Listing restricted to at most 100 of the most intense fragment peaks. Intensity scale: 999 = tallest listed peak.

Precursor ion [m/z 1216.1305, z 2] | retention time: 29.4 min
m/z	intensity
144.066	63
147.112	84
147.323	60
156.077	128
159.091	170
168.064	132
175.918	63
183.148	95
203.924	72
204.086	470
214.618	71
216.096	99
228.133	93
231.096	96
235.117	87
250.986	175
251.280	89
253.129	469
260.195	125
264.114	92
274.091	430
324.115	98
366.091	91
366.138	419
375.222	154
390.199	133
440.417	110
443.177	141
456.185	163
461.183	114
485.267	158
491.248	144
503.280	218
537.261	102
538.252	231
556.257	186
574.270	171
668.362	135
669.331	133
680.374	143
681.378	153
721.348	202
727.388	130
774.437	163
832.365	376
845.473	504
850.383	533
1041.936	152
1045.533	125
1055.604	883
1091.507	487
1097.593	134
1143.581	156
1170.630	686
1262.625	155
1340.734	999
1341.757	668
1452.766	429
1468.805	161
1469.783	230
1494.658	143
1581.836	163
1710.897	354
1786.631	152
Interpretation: TEETLFEIQGIDPIASAIQN[+0.9840]LK
Assignment confidence: confident, 98%
Calculated monoisotopic mass: 2430.2530 Da; Intensity explained: 48%; Bonds covered: 15 of 21; Neutral mass: 2430.246 Da
Fragment annotation:
147.112 y1
231.096 b2
260.195 y2
375.222 y3
390.199 int LFE
443.177 b4-H2O
461.183 b4
485.267 y4-H2O
491.248 int ETLF
503.280 y4
556.257 b5-H2O
574.270 b5
774.437 y7
832.365 b7-H2O
845.473 y8
850.383 b7
1055.604 y10
1091.507 b9
1170.630 y11
1340.734 y13
1468.805 y14
1710.897 y16

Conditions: Source species: Homo sapiens. Recorded for this sample: strain: HEK293T; material: virus-like particles; genotype: GAG-TANK bait. The digest was prepared with trypsin. Note that fragmentation was by HCD.